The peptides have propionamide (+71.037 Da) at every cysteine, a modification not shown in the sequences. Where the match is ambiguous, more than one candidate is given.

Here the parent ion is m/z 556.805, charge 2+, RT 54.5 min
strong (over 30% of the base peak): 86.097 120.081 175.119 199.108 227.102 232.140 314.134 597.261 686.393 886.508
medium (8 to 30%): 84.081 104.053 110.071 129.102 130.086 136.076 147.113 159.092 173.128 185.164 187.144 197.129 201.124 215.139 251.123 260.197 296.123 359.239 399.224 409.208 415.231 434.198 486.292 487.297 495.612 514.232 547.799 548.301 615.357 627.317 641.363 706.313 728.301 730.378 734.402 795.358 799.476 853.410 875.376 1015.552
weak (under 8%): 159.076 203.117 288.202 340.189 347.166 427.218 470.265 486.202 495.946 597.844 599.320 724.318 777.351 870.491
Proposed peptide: PESLAQQALR [0.99]
Modified residues: none
Calculated monoisotopic mass: 1111.5986 Da
Bonds covered: 9 of 9
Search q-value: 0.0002
Cleavage: one end was not made by the enzyme
Assignments: 227.102 [b2] | 199.108 [a2] | 886.508 [y8] | 86.097 [immonium L/I] | 686.393 [y6] | 314.134 [b3] | 175.119 [y1] | 615.357 [y5] | 1015.552 [y9] | 487.297 [y4] | 799.476 [y7] | 296.123 [b3-H2O] | 173.128 [int(SL-CO)] | 548.301 [parent-H2O++ M+1] | 547.799 [parent-H2O++] | 201.124 [int(SL)] | 399.224 [a4] | 359.239 [y3] | 409.208 [b4-H2O] | 288.202 [y2] | 427.218 [b4]

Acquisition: Species: Bos taurus. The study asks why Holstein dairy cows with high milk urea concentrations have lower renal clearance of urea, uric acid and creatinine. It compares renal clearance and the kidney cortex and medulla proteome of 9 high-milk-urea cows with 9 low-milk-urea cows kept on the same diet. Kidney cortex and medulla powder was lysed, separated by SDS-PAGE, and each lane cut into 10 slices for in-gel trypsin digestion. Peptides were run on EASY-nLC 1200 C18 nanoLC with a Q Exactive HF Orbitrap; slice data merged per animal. The sample: strain: German Holstein; material: kidney cortex and medulla; medium: total mixed ration, 15% crude protein. Proteins were cut into peptides with trypsin. Instrument for these spectra: Q Exactive HF.